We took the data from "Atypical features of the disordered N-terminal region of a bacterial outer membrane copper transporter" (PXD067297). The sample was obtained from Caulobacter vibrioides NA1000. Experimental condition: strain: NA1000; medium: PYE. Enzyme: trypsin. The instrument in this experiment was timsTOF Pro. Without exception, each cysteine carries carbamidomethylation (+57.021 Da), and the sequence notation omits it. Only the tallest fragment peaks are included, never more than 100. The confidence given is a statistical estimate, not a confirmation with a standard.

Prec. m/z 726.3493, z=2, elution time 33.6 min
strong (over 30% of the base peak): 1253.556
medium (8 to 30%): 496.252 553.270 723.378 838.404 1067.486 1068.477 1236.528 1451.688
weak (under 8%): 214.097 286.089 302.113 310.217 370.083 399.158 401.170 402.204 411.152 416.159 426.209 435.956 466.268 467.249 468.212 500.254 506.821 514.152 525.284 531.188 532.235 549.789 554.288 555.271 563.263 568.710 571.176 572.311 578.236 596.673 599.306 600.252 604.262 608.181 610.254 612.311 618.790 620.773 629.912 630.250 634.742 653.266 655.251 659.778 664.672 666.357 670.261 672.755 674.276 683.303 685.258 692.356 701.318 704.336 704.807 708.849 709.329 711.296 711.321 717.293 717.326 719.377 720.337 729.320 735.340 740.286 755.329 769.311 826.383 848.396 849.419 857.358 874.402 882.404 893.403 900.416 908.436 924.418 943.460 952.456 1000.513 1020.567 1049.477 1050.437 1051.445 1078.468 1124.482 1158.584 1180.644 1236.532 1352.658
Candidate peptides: {"VVWDNDGLGASYR": "99%"}
Mods: none
Calculated monoisotopic mass: 1450.6841 Da
Precursor mass error: -0.0 ppm
Bond coverage: 8 of 12
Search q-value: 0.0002
Protein: Elongation factor G (fusA, B8H414)
Position in protein: 184-196
Species: Caulobacter vibrioides
Termini: one end was not made by the enzyme
Labelled peaks:
- 496.252: y4
- 553.270: y5 +G
- 666.357: y6 +L
- 723.378: y7 +G
- 838.404: y8 +D
- 952.456: y9 +N
- 1067.486: y10 +D
- 1253.556: y11 +W
- 500.254: b4
- 729.320: b6 +ND
- 468.212: y9-NH3++
- 1049.477: y10-H2O
- 1236.528: y11-NH3
- 769.311: b7-NH3
- 882.404: b8-NH3
- 1451.688: precursor
- 302.113: internal WD
- 416.159: internal WDN